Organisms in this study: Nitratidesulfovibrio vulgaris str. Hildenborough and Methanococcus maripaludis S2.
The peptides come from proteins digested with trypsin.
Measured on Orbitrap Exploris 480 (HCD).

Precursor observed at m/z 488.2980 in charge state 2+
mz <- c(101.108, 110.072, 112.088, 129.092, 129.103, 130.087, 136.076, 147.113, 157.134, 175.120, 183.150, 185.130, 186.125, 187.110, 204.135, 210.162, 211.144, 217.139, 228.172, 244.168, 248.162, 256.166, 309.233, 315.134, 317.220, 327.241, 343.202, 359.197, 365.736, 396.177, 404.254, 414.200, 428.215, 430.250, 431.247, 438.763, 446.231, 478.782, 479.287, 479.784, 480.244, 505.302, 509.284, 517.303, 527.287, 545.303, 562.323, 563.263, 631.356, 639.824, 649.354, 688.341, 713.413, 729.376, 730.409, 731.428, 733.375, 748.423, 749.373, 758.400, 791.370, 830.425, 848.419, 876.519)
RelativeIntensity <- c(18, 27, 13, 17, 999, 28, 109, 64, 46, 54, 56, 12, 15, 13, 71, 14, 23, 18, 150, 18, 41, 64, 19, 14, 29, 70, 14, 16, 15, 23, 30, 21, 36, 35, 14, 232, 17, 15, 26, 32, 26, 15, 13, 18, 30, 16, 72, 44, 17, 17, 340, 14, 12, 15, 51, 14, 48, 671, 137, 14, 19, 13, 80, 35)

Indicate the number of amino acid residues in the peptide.
The peptide is 10 residues long.

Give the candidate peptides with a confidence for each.
1. VKVSGTSIGK, 0.99

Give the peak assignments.
imm K 101.108 | y1-H2O+ 129.103 | y1-NH3+ 130.087 | y1+ 147.113 | y2-H2O+ 186.125 | y2-NH3+ 187.110 | y2+ 204.135 | b2-H2O+ 210.162 | b2-NH3+ 211.144 | b2+ 228.172 | b3-H2O+ 309.233 | y3+ 317.220 | b3+ 327.241 | y4+ 404.254 | y9-NH3++ 430.250 | y9++ 438.763 | precursor-NH3++ 479.784 | y5+ 505.302 | y6+ 562.323 | y7+ 649.354 | y8-H2O+ 730.409 | y8+ 748.423 | y9+ 876.519

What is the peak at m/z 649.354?
The identity of the m/z 649.354 peak is y7+: the last 7 residues (SGTSIGK), charge 1+.

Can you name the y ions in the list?
y1, y2, y3, y4, y5, y6, y7, y8 and y9.